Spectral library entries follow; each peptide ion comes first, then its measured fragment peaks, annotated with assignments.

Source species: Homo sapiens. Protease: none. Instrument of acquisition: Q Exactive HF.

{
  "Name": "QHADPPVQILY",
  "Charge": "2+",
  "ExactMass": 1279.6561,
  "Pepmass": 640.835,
  "mz": [101.071,102.055,102.092,102.368,110.071,115.087,116.071,119.050,120.081,128.484,129.102,131.129,133.042,136.076,148.646,165.102,167.119,182.081,186.990,197.129,199.181,209.103,214.155,227.176,242.150,248.050,266.126,270.192,275.125,294.181,295.164,311.207,314.640,315.137,323.651,373.182,373.687,379.587,422.240,434.177,435.162,437.212,452.187,493.756,506.226,521.254,535.322,535.970,536.956,549.238,604.832,622.843,633.167,745.361,855.395,856.395,873.419,986.504,987.492],
  "intensity": [77,13,11,8,33,9,10,8,83,8,67,10,8,62,8,15,8,40,10,10,23,8,18,22,10,9,11,15,14,17,46,13,8,12,100,19,20,11,53,21,22,22,30,12,10,25,18,10,10,34,31,15,10,46,12,29,82,14,11],
  "ion": ["a1","","","","immonium H","","","","","","","","","immonium Y","","","","y1","","internal-PV","internal-IL-CO","internal-HA","internal-QI-CO","internal-IL","internal-QI","","b2","","b5(2+)","internal-PPV","y2","","b6-H2O(2+)","b6-NH3(2+)","b6(2+)","b7(2+)","","","internal-PPVQ","b4-H2O","b4-NH3","b8(2+)","b4","b9(2+)","","","internal-PPVQI","","","b5","","","","b7","b8-H2O","b8-NH3","b8","b9",""]
}
Reliability: secure, 99%